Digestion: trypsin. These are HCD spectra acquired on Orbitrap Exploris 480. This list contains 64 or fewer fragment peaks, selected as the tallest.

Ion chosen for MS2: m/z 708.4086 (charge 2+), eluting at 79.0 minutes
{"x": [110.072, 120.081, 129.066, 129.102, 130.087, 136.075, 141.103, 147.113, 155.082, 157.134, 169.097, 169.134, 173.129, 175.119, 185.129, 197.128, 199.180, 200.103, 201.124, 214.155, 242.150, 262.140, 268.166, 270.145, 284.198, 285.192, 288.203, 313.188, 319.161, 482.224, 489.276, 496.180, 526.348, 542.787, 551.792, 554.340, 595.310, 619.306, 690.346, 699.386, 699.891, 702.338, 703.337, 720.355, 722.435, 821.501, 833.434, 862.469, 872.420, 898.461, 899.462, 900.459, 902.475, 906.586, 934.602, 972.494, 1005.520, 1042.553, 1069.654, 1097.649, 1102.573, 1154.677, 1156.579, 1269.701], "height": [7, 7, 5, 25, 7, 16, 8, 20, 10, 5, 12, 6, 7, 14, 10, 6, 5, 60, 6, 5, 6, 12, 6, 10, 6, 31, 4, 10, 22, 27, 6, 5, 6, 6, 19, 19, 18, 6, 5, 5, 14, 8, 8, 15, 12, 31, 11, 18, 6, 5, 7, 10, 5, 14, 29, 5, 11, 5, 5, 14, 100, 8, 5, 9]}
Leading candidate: RNGLIPAVIYGDK
Confidence: very likely
Modifications: none
Chemical formula: C64H106N18O18
Error: +6.6 ppm
Matched intensity: 36%
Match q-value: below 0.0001
Annotation: 821.501 b8 | 482.224 y4 | 129.102 y1-H2O | 319.161 y3 | 147.113 y1 | 554.340 b5 | 862.469 y8 | 595.310 y5 | 136.075 Y immonium | 1097.649 b10 | 699.891 precursor-NH3++ | 722.435 b7 | 262.140 y2 | 1269.701 b12 | 1154.677 b11 | 130.087 y1-NH3 | 526.348 a5 | 268.166 internal PAV | 284.198 internal GLI | 1069.654 a10
Probable second peptide in the scan: AGALPATLTSVEER (2+), giving 129.066 b2 | 175.119 y1 | 200.103 b3 | 313.188 b4 | 619.306 y5 | 720.355 y6 | 833.434 y7 | 1005.520 y9 | 1102.573 y10